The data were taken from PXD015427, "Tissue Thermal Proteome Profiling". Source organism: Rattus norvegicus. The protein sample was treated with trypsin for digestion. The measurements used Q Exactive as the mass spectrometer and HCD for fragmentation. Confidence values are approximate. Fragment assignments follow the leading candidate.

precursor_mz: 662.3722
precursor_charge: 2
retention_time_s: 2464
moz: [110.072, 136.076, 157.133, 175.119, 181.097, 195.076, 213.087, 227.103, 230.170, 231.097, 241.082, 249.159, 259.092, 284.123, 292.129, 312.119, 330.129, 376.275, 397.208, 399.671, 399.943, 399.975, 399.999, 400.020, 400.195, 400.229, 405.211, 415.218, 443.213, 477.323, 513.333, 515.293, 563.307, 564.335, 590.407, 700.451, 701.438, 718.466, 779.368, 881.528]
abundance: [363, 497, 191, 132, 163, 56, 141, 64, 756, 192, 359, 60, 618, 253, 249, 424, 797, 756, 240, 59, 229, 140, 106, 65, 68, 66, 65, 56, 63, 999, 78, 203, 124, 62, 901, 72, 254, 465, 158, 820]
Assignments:
376.275,y1
477.323,y2
590.407,y3
718.466,y4
881.528,y5
259.092,b2
330.129,b3
443.213,b4
700.451,y4-H2O
701.438,y4-NH3
241.082,b2-H2O
312.119,b3-H2O
231.097,a2
415.218,a4
292.129,internal-YQ
405.211,internal-IYQ
136.076,Imm-Y
230.170,tag ion
Peptide matches:
1) EEAIYQLTK(+229.16)	99%
PTMs: a TMT 6/10/11-plex tag on K9; Matched intensity: 73%; Backbone bonds with an ion: 7 of 8; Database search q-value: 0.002; Protein: Microtubule-actin crosslinking factor 1 (Macf1, M9MMM9); Residues: 2513-2521; Measured neutral mass: 1322.730 Da; Order not shown by the fragments: none